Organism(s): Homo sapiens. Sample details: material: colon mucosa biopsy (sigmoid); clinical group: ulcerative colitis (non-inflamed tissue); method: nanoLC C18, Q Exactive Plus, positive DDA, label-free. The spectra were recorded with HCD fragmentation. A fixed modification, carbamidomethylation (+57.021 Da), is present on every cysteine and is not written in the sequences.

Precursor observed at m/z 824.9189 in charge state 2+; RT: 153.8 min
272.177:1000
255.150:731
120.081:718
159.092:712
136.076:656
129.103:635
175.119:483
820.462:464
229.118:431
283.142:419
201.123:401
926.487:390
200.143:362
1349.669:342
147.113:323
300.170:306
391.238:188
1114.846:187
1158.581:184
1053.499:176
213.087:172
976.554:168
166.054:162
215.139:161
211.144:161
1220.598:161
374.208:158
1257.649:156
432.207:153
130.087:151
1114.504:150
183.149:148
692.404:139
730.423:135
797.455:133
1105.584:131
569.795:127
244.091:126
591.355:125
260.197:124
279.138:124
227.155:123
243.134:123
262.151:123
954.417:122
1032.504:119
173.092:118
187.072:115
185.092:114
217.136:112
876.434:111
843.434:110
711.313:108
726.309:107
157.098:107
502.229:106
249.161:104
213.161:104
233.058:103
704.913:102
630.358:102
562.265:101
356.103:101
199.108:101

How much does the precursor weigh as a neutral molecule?
Subtract 1.00728 from the m/z and multiply the result by 2: 1647.823 Da.

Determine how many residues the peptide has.
Peptide length = 15 residues.

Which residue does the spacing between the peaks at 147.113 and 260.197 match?
The match is leucine or isoleucine (L/I): gap 113.084, residue mass 113.084.

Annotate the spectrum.
y(1) (147.11); y(2) (260.20); y(3) (391.24); y(5) (591.36); y(6) (692.40); y(8) (820.46); y(10) (976.55); y(11) (1105.58); y(13) (1349.67); b(2) (300.17); y(1)-H2O (129.10); y(1)-NH3 (130.09); y(3)-NH3 (374.21); a(2) (272.18); imm W (159.09)

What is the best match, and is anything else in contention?
WLEDEGVGATTVMLK
P(correct): 99%